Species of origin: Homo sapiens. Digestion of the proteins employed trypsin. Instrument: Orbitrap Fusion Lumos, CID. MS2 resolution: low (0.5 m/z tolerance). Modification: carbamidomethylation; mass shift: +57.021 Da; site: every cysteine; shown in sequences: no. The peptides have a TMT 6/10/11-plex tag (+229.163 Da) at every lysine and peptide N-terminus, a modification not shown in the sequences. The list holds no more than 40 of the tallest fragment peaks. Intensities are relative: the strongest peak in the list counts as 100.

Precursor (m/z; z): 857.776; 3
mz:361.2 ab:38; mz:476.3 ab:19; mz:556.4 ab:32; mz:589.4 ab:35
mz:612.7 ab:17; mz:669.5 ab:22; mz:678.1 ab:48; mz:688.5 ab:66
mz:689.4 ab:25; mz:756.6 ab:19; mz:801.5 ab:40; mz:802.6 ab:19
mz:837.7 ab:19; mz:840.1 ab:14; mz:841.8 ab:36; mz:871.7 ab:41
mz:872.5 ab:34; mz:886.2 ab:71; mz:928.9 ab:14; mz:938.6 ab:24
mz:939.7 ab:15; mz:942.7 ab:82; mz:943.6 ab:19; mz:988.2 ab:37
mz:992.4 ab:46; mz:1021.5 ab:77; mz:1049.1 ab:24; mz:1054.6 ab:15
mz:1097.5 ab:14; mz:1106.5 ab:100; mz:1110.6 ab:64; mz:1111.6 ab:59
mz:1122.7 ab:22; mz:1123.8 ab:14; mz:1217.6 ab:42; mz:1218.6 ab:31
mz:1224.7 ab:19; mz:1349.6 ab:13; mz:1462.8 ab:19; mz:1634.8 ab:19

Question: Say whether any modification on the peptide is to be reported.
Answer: No, there is none to report.

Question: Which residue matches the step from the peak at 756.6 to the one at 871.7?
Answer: The gap is 115.1, which matches aspartate (D), residue mass 115.0.

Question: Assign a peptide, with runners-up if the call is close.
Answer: VVQLSDACDMLGDHIVLDSVR (secure)

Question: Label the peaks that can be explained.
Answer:
361.2	y3
476.3	y4
556.4	b3
589.4	y5
612.7	y11^2+
669.5	b4
678.1	y12^2+
688.5	y6
689.4	y6 M+1
756.6	b5
801.5	y7
802.6	y7 M+1
871.7	b6
886.2	b14^2+
938.6	y8
939.7	y8 M+1
942.7	b15^2+ or b7
992.4	b16^2+
1097.5	b18-18^2+ or b18-17^2+
1106.5	b18^2+
1110.6	y10
1217.6	b9
1218.6	b9 M+1

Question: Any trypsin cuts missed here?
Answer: Zero.